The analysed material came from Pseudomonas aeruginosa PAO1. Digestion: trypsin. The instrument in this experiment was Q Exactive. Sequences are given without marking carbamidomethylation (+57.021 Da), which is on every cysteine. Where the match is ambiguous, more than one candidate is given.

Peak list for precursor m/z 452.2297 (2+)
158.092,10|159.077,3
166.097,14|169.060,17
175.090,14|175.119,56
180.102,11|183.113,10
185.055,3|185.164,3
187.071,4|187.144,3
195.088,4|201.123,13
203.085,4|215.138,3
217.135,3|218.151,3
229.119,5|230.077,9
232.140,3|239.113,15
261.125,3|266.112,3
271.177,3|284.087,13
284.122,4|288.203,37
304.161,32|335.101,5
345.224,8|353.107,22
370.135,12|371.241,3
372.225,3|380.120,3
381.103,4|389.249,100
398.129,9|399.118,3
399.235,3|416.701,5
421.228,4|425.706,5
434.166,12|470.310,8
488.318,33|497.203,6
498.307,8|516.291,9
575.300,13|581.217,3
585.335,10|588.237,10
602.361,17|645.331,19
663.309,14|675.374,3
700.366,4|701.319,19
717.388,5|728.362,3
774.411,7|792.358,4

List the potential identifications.
EGDNVTLR
Reliability: firm, 99%

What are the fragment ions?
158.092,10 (y1-NH3)|159.077,3 (a2)
166.097,14 (none)|169.060,17 (b2-H2O)
175.090,14 (none)|175.119,56 (y1)
180.102,11 (none)|183.113,10 (internal-VT-H2O)
185.055,3 (none)|185.164,3 (none)
187.071,4 (b2)|187.144,3 (internal-TL-CO)
195.088,4 (none)|201.123,13 (internal-VT)
203.085,4 (none)|215.138,3 (internal-TL)
217.135,3 (none)|218.151,3 (none)
229.119,5 (none)|230.077,9 (internal-DN)
232.140,3 (none)|239.113,15 (none)
261.125,3 (none)|266.112,3 (none)
271.177,3 (y2-NH3)|284.087,13 (b3-H2O)
284.122,4 (none)|288.203,37 (y2)
304.161,32 (none)|335.101,5 (none)
345.224,8 (none)|353.107,22 (none)
370.135,12 (none)|371.241,3 (y3-H2O)
372.225,3 (y3-NH3)|380.120,3 (none)
381.103,4 (none)|389.249,100 (y3)
398.129,9 (b4-H2O)|399.118,3 (b4-NH3)
399.235,3 (none)|416.701,5 (none)
421.228,4 (none)|425.706,5 (none)
434.166,12 (none)|470.310,8 (y4-H2O)
488.318,33 (y4)|497.203,6 (b5-H2O)
498.307,8 (none)|516.291,9 (none)
575.300,13 (none)|581.217,3 (none)
585.335,10 (y5-NH3)|588.237,10 (none)
602.361,17 (y5)|645.331,19 (none)
663.309,14 (none)|675.374,3 (none)
700.366,4 (y6-NH3)|701.319,19 (none)
717.388,5 (y6)|728.362,3 (none)
774.411,7 (y7)|792.358,4 (none)

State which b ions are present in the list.
b2.

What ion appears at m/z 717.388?
m/z: 717.388 | Ion: y6 | Description: the last 6 residues (DNVTLR), charge 1+

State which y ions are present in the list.
y1, y2, y3, y4, y5, y6 and y7.

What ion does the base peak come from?
What appears at m/z 389.249 is y3, namely the last 3 residues (TLR), charge 1+.